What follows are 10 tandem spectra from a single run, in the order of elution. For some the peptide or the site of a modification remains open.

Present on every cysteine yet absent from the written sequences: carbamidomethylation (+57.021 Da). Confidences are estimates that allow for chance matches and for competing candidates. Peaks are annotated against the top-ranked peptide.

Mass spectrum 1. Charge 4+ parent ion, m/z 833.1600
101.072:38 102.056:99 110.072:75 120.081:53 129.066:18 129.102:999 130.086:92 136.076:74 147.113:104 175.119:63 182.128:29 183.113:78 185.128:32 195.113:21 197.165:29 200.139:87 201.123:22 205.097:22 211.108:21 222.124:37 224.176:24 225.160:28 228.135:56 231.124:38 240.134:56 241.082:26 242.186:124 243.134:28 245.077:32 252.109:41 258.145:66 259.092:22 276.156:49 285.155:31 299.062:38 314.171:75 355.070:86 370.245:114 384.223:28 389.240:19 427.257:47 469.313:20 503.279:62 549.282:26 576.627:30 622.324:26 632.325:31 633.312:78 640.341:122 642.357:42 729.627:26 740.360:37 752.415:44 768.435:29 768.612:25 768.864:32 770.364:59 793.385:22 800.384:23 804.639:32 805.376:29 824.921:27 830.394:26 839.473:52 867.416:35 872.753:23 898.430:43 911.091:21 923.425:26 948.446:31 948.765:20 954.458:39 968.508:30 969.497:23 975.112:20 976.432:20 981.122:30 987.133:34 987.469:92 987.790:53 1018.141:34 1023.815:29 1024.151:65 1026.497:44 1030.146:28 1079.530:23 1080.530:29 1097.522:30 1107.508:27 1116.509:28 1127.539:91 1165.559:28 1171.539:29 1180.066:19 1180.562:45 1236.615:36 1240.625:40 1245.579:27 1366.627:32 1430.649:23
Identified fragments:
  129.102 y(1)-H2O
  242.186 b(2)
  640.341 y(5)
  370.245 b(3)
  147.113 y(1)
  102.056 imm(E)
  130.086 y(1)-NH3
  987.469 y(24)^3+
  110.072 imm(H)
  258.145 y(2)-H2O
  503.279 y(4)
  120.081 imm(F)
  839.473 y(7)
  276.156 y(2)
  1180.562 y(19)^2+
  954.458 y(23)^3+
  101.072 imm(Q)
  1366.627 y(22)^2+
  981.122 b(24)^3+
  968.508 y(8)
  768.435 y(6)
  1080.530 y(9)-NH3
  1171.539 y(19)-H2O^2+
  225.160 b(2)-NH3
  1030.146 y(25)^3+
  549.282 y(9)^2+
  622.324 y(5)-H2O
  224.176 b(2)-H2O
  1079.530 y(17)^2+
  469.313 b(4)
  389.240 y(3)
Likeliest peptide: LKQVEDEKN[Deamidated]SFREQLEEEEEAKHNLEK
Confidence: weak, 45%
Competing matches: LKQVEDEKNSFREQLEEEEEAKHNLEK isolated at M+1, very weak, 30%; LKQVEDEKNSFREQ[Deamidated]LEEEEEAKHNLEK, very weak, 20%
Protein: Myosin-9 (MYH9, P35579)

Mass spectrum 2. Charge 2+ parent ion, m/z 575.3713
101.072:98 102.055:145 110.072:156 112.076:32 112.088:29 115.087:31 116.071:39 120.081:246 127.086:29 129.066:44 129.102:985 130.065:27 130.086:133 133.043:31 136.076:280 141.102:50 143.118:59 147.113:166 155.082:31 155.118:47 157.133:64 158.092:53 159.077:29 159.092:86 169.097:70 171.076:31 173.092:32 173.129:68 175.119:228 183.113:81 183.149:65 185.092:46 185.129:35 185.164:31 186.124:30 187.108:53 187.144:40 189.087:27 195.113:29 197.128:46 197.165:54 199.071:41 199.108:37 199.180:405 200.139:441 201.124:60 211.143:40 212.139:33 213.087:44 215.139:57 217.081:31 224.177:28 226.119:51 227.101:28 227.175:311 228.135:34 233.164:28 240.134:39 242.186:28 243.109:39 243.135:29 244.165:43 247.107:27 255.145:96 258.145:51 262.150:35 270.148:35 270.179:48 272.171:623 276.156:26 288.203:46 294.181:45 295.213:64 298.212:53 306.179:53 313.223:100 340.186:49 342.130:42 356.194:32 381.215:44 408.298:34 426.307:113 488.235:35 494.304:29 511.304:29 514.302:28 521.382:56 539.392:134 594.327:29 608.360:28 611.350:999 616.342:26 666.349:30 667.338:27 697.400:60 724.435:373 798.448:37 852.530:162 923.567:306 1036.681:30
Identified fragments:
  611.350 y(5)
  272.171 y(2)
  200.139 int(AK)
  199.180 a(2)
  724.435 y(6)
  227.175 b(2)
  923.567 y(8)
  175.119 y(1)
  852.530 y(7)
  102.055 imm(E)
  539.392 b(5)
  426.307 b(4)
  313.223 int(LAK)
  255.145 y(2)-NH3
  183.149 int(LP-CO)
  157.133 int(LA-CO)
  215.139 int(IE-CO)
  521.382 b(5)-H2O
  306.179 y(5)^2+
  158.092 y(1)-NH3
  298.212 b(3)
  340.186 int(PIE)
  211.143 int(LP)
  199.108 int(EP-CO)
  185.129 int(LA)
  408.298 b(4)-H2O
  112.088 imm(R-NH3)
  243.135 int(IE)
  594.327 y(5)-NH3
  242.186 int(KL)
  514.302 y(4)
  227.101 int(EP)
Likeliest peptide: ILAKLPIEPR
Confidence: very strong, 99%
Competing matches: none found
Modified residues: none
Chemical formula: C54H96N14O13
Precursor error: -0.1 ppm
Explained intensity: 53%
Protein: ATP-dependent RNA helicase A (DHX9, Q08211)

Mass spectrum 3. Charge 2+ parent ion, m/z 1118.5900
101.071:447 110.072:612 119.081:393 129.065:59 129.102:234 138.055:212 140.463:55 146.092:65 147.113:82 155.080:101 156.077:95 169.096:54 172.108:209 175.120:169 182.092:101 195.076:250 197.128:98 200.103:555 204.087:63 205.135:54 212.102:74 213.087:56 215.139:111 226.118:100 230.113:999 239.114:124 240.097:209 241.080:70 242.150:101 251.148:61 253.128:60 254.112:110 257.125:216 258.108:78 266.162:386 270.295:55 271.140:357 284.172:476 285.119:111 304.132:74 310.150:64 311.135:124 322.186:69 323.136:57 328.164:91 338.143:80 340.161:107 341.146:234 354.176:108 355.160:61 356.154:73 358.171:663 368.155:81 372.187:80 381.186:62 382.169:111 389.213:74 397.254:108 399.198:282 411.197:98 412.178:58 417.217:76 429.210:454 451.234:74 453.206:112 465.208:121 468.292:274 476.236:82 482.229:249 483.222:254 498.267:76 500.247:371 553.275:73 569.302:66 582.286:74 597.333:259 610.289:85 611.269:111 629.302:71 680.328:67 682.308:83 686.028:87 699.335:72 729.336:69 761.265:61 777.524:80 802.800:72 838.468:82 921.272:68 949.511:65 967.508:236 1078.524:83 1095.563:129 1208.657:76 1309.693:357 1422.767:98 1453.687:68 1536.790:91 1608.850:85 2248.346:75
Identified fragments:
  230.113 b(2)
  358.171 b(3)
  110.072 imm(H)
  200.103 int(QA)
  284.172 y(2)
  429.210 b(4)
  101.071 imm(Q)
  266.162 y(2)-H2O
  500.247 b(5)
  271.140 int(QAA)
  1309.693 y(11)
  399.198 int(QQAA)
  468.292 y(4)
  597.333 y(5)
  483.222 b(5)-NH3
  482.229 b(5)-H2O
  967.508 y(8)
  129.102 y(1)-H2O
  341.146 b(3)-NH3
  257.125 int(QQ)
  172.108 int(QA-CO)
  240.097 int(QE-H2O)
  1095.563 y(9)
  611.269 b(6)-NH3
  215.139 int(IT)
  397.254 y(3)
  340.161 b(3)-H2O
  242.150 int(LQ)
  1422.767 y(12)
  411.197 b(4)-H2O
  197.128 int(IT-H2O)
  610.289 b(6)-H2O
  682.308 b(7)-NH3
  147.113 y(1)
  838.468 y(7)
  258.108 int(QE)
  1208.657 y(10)
  212.102 b(2)-H2O
  699.335 b(7)
  322.186 int(AIH)
  949.511 y(8)-H2O
  251.148 int(IH)
  412.178 b(4)-NH3
  213.087 b(2)-NH3
Likeliest peptide: TQQAAQANITLQEQIEAIHK isolated at M+1
Confidence: strong, 85%
Competing matches: none found
Modified residues: none
Chemical formula: C95H159N29O33
Explained intensity: 66%
Protein: Splicing factor 3A subunit 1 (SF3A1, Q15459)

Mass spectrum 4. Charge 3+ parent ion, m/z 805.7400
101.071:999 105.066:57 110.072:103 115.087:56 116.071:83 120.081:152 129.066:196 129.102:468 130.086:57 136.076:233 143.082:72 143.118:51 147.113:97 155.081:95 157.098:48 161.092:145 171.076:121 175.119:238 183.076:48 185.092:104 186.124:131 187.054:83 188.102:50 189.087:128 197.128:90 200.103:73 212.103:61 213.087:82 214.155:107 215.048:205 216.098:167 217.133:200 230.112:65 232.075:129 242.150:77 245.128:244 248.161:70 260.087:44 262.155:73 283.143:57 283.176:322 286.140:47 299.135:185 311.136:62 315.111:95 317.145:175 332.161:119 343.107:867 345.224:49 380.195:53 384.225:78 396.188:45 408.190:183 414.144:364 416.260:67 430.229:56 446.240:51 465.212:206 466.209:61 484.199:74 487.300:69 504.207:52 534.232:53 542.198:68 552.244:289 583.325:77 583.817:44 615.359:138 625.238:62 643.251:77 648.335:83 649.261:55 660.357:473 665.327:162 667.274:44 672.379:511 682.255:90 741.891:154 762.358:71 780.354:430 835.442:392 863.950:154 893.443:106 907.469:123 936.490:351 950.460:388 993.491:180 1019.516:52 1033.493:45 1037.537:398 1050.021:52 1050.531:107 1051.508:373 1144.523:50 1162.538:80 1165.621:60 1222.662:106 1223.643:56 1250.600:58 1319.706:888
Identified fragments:
  101.071 imm(Q)
  1319.706 y(14)
  672.379 y(8)
  660.357 y(14)^2+
  1037.537 y(11)
  835.442 y(9)
  936.490 y(10)
  283.176 int(PGK)
  175.119 y(1)
  136.076 imm(Y)
  465.212 int(FYPG)
  299.135 b(3)-H2O
  408.190 int(PFY)
  993.491 y(20)^2+
  317.145 b(3)
  741.891 y(15)^2+
  863.950 y(17)^2+
  120.081 imm(F)
  161.092 a(2)
  615.359 y(7)
  189.087 b(2)
  907.469 y(18)^2+
  171.076 b(2)-H2O
  332.161 int(SPF)
  1222.662 y(13)
  648.335 int(PGKTTY)
  384.225 int(PGKT)
  242.150 int(AAV)
  583.325 y(12)^2+
  200.103 int(GAA)
  487.300 y(5)
  416.260 y(4)
  430.229 b(4)
  446.240 int(YPGK)
  345.224 y(3)
  286.140 int(LGD)
  260.087 int(GDS)
Likeliest peptide: TSQLGDSPFYPGKTTYGGAAAAVR
Confidence: very strong, 99%
Competing matches: none found
Modified residues: none
Chemical formula: C107H163N29O35
Precursor error: +4.8 ppm
Explained intensity: 50%
Protein: Nuclear pore complex protein Nup153 (NUP153, P49790)

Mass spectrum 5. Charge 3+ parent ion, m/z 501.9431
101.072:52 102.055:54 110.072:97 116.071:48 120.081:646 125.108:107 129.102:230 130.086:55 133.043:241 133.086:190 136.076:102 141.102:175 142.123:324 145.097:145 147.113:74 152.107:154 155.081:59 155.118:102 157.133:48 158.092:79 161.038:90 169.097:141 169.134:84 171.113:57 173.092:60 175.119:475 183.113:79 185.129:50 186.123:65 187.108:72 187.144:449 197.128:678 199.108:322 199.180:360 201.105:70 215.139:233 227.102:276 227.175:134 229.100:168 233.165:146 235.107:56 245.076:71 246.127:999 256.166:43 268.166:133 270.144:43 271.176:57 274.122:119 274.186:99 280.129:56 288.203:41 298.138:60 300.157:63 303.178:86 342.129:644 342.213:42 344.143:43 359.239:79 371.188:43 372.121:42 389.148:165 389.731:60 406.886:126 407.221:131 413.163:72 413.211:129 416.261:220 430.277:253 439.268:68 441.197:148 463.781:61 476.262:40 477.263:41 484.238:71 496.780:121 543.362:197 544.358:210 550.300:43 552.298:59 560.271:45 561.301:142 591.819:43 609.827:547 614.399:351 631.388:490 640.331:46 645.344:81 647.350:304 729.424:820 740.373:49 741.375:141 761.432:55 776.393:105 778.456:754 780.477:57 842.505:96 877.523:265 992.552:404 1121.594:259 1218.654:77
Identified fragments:
  778.456 y(6)
  197.128 b(2)-H2O
  120.081 imm(F)
  342.129 int(PED)
  609.827 y(10)^2+
  631.388 y(5)
  175.119 y(1)
  187.144 a(2)
  992.552 y(8)
  877.523 y(7)
  1121.594 y(9)
  215.139 b(2)
  416.261 y(3)
  544.358 y(4)
  441.197 int(PEDV)
  561.301 y(9)^2+
  268.166 b(3)-H2O
  407.221 y(10)^3+ isotope
  406.886 y(10)^3+
  496.780 y(8)^2+
  303.178 y(2)
  645.344 y(11)^2+
  158.092 y(1)-NH3
  1218.654 y(10)
  413.163 int(APED)
  439.268 y(7)^2+
  389.731 y(6)^2+
  298.138 int(APE)
  552.298 y(9)-H2O^2+
  280.129 int(APE-H2O)
  761.432 y(6)-NH3
  102.055 imm(E)
  101.072 imm(Q)
  344.143 int(EDV)
  270.144 int(TAP)
Likeliest peptide: LTAPEDVFSKLQR
Confidence: very strong, 99%
Competing matches: none found
Modified residues: none
Chemical formula: C67H110N18O21
Precursor error: -1.2 ppm
Explained intensity: 47%
Protein: Nuclear pore complex protein Nup205 (NUP205, Q92621)

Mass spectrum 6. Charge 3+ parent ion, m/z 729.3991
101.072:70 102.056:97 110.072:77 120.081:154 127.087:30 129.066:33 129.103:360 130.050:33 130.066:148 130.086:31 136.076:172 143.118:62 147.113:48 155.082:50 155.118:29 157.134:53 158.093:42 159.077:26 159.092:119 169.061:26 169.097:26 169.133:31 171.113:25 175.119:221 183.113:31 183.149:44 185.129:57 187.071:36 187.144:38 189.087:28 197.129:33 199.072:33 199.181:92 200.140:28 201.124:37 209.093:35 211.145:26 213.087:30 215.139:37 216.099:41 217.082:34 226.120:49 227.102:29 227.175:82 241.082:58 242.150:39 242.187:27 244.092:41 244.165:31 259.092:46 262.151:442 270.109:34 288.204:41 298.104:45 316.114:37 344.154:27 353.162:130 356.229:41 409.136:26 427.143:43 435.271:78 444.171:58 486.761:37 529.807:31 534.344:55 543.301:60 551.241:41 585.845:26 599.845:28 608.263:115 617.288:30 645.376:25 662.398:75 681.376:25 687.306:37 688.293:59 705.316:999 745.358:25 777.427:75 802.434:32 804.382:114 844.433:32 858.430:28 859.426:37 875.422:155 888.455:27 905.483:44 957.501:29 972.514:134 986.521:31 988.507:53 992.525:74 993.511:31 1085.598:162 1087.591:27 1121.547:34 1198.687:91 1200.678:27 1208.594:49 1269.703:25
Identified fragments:
  705.316 y(7)
  262.151 y(2)
  175.119 y(1)
  136.076 imm(Y)
  1085.598 b(11)
  875.422 y(9)
  972.514 b(10)
  353.162 y(7)^2+
  608.263 y(6)
  804.382 y(8)
  199.181 int(IL-CO)
  1198.687 b(12)
  227.175 int(IL)
  101.072 int(AG-CO)
  143.118 int(VA-CO)
  543.301 b(11)^2+
  688.293 y(7)-NH3
  444.171 int(PGSSD)
  185.129 int(AI)
  988.507 y(10)
  157.134 int(AI-CO)
  155.082 int(GP)
  226.120 int(AGP)
  158.093 y(1)-NH3
  551.241 y(5)
  356.229 int(KVAG)
  486.761 b(10)^2+
  687.306 y(7)-H2O
  270.109 int(GPN[Deamidated])
  129.066 int(AG)
  197.129 int(VP)
  169.133 int(VP-CO)
  127.087 int(GP-CO)
  617.288 int(PN[Deamidated]GYAI)
  213.087 int(PN[Deamidated])
  599.845 b(12)^2+
  242.187 b(2)
  344.154 y(7)-H2O^2+
  171.113 int(VA)
Likeliest peptide: IKVAGPN[Deamidated]GYAILLAVPGSSDSR
Confidence: very strong, 99%
Competing matches: none found
Modified residues: deamidation on N7
Chemical formula: C97H160N26O31
Precursor error: +0.5 ppm
Explained intensity: 57%
Protein: RNA-binding protein 15 (RBM15, Q96T37)

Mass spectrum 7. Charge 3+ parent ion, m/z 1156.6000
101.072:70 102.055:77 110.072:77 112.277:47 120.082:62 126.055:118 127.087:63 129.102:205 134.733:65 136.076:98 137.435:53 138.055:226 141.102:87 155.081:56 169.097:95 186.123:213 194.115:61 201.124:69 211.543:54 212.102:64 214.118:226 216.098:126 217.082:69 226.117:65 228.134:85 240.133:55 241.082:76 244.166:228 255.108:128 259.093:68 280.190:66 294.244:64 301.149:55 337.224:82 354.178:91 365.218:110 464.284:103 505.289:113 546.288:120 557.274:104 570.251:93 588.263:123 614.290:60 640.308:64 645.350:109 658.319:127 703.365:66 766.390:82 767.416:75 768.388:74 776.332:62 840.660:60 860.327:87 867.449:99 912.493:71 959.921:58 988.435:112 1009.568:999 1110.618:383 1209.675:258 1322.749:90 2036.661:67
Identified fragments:
  1009.568 y(10)
  1110.618 y(11)
  1209.675 y(12)
  244.166 y(2)
  214.118 b(2)
  186.123 a(2)
  129.102 y(1)-H2O
  658.319 int(PPSFQT)
  216.098 int(NT)
  588.263 b(6)
  546.288 y(5)
  505.289 y(10)^2+
  365.218 int(PPAV)
  645.350 y(6)
  557.274 int(PPSFQ)
  464.284 int(PPAVV)
  169.097 int(AP)
  570.251 b(6)-H2O
  1322.749 y(13)
  141.102 int(AP-CO)
  228.134 int(NL)
  102.055 imm(E)
  101.072 imm(Q)
  201.124 int(TV)
  217.082 int(SE)
  226.117 int(QP)
  120.082 imm(F)
  301.149 b(3)
Likeliest peptide: NVSESAPPSFQTPVNTVSSTNLVTPPAVVSSQPK isolated at M+1
Confidence: strong, 90%
Competing matches: none found
Modified residues: none
Chemical formula: C151H244N40O53
Explained intensity: 63%
Protein: Activating transcription factor 7-interacting protein 1 (ATF7IP, Q6VMQ6)

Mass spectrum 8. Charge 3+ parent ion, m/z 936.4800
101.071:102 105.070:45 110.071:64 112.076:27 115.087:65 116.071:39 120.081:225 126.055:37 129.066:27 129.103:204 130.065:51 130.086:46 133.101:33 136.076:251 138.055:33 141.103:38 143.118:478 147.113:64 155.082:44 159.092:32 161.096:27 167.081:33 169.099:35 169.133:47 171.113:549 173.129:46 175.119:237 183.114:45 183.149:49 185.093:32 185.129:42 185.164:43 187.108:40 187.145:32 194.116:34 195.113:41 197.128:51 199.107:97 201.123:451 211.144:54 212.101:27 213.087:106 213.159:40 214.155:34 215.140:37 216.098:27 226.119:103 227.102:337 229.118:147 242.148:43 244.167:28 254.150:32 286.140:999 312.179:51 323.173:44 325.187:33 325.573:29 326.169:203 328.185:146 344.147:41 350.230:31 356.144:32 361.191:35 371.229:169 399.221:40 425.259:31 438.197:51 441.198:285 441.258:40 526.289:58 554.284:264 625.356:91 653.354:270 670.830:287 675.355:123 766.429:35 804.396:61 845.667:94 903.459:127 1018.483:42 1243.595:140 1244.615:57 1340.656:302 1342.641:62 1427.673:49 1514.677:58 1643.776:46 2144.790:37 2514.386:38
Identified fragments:
  286.140 b(3)
  171.113 b(2)
  143.118 a(2)
  201.123 int(LD-CO)
  227.102 int(PE)
  1340.656 y(11)
  670.830 y(11)^2+
  441.198 int(PEVD)
  136.076 imm(Y)
  175.119 y(1)
  326.169 int(DIP)
  371.229 a(4)
  229.118 int(LD)
  328.185 int(VDL)
  1243.595 y(10)
  903.459 y(7)
  675.355 y(5)
  226.119 int(PQ)
  101.071 imm(Q)
  199.107 int(PE-CO)
  110.071 imm(H)
  804.396 y(6)
  211.144 int(IP)
  312.179 y(2)
  438.197 int(PPQD)
  1427.673 y(12)
  183.149 int(IP-CO)
  323.173 int(PPQ)
  242.148 int(IQ)
  185.164 int(LV-CO)
  1018.483 y(8)
  195.113 int(PP)
  399.221 b(4)
  213.159 int(LV)
  214.155 int(IQ-CO)
  167.081 int(SP-H2O)
  185.093 int(SP)
  425.259 y(3)
  216.098 int(QS)
Likeliest peptide: GLDIPEVDLVIQSSPPQDVESYIHR isolated at M+1
Confidence: strong, 85%
Competing matches: GLDIPEVDLVIQ[Deamidated]SSPPQDVESYIHR, very weak, 5%
Either deamidation, or the instrument picked a heavier isotope.
Modified residues: none
Chemical formula: C124H196N32O42
Explained intensity: 68%
Protein: ATP-dependent RNA helicase DDX50 (DDX50, Q9BQ39)

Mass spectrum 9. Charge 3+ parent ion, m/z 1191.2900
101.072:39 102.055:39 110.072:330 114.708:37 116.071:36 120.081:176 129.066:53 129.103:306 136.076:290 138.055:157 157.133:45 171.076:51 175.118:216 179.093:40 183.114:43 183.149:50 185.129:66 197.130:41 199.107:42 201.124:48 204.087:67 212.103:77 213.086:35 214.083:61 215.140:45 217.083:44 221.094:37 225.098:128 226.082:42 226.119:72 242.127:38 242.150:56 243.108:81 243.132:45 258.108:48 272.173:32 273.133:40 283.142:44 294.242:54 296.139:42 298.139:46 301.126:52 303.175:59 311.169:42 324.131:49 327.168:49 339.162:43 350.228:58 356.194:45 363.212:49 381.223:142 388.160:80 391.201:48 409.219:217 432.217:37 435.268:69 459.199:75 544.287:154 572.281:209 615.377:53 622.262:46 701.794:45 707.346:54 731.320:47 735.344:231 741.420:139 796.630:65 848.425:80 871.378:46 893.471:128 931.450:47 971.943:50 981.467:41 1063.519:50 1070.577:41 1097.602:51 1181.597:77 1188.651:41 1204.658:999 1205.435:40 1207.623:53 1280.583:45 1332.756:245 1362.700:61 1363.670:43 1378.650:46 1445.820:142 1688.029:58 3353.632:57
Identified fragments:
  1204.658 y(10)
  110.072 imm(H)
  136.076 imm(Y)
  1332.756 y(11)
  735.344 b(6)
  409.219 b(4)
  175.118 y(1)
  572.281 b(5)
  120.081 imm(F)
  544.287 a(5)
  381.223 a(4)
  1445.820 y(12)
  893.471 y(7)
  225.098 int(SH)
  243.108 int(NQ)
  848.425 b(7)
  388.160 int(SHY)
  459.199 int(ASHY)
  435.268 y(3)
  185.129 b(2)
  242.150 int(QL)
  707.346 a(6)
  1063.519 b(9)
  201.124 int(TV)
  931.450 b(8)-H2O
  1378.650 b(12)
  356.194 int(NQL)
  243.132 int(EI)
  157.133 a(2)
  215.140 int(IT)
  217.083 int(DT)
  183.114 int(TV-H2O)
  199.107 int(PT)
  197.130 int(IT-H2O)
  1188.651 y(20)-NH3^2+
  101.072 imm(Q)
  102.055 imm(E)
Likeliest peptide: IASHYYITNDTVQTYNQLLKPTLSEIELFR isolated at M+1
Confidence: moderate, 65%
Competing matches: IASHYYITNDTVQTYN[Deamidated]QLLKPTLSEIELFR, very weak, 10%; IASHYYITNDTVQ[Deamidated]TYNQLLKPTLSEIELFR, very weak, 5%; IASHYYITNDTVQTYNQ[Deamidated]LLKPTLSEIELFR, very weak, 5%
Protein: U5 small nuclear ribonucleoprotein 200 kDa helicase (SNRNP200, O75643)

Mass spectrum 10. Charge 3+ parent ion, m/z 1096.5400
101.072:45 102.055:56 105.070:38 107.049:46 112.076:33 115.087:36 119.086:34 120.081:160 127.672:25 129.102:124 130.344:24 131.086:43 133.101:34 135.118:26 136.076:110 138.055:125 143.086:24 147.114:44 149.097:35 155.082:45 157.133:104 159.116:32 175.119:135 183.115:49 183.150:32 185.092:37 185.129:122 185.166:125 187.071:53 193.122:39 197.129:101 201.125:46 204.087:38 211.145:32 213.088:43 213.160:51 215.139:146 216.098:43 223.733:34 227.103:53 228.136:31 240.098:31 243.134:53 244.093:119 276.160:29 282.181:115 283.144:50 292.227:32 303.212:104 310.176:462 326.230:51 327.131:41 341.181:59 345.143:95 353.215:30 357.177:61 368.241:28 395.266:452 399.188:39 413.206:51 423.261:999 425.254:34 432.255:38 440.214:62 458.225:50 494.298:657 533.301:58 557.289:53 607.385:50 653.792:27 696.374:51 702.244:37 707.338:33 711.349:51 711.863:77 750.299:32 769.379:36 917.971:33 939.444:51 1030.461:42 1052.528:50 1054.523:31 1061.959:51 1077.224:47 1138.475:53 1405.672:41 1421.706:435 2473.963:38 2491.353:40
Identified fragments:
  423.261 b(4)-H2O
  494.298 b(5)-H2O
  310.176 b(3)-H2O
  1421.706 y(12)
  120.081 imm(F)
  215.139 int(LT)
  185.166 int(VI-CO)
  129.102 y(1)-H2O
  185.129 int(IA)
  244.093 int(NE)
  136.076 imm(Y)
  303.212 y(2)
  157.133 int(IA-CO)
  197.129 int(LT-H2O)
  357.177 int(LNE)
  533.301 y(4)
  102.055 a(1)
  243.134 int(EL)
  187.071 int(GE)
  939.444 y(7)
  213.160 int(VI)
  413.206 y(6)^2+
  696.374 y(5)
  711.349 y(12)^2+
  607.385 b(6)-H2O
  1052.528 y(8)
  201.125 a(2)
  101.072 imm(Q)
  147.114 y(1)
  216.098 int(TGG)
  213.088 int(DP)
  432.255 y(3)
  185.092 int(PS)
Likeliest peptide: Q[Deamidated]VVIALTGGELVYFEMDPSGQLNEYTERK
Confidence: strong, 90%
Competing matches: none found
Modified residues: deamidation on Q1
Chemical formula: C146H227N35O49S
Precursor error: -2.6 ppm
Explained intensity: 62%
Protein: Splicing factor 3B subunit 3 (SF3B3, Q15393)

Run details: The sample derives from Homo sapiens. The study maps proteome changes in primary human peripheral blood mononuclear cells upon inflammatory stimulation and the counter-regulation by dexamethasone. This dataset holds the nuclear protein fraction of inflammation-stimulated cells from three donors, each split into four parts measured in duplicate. Sample details: material: peripheral blood mononuclear cells; treatment: inflammatory stimulation; extract: nuclear proteins; method: Q Exactive LC-MS/MS. enzyme=trypsin. Fragmentation = HCD.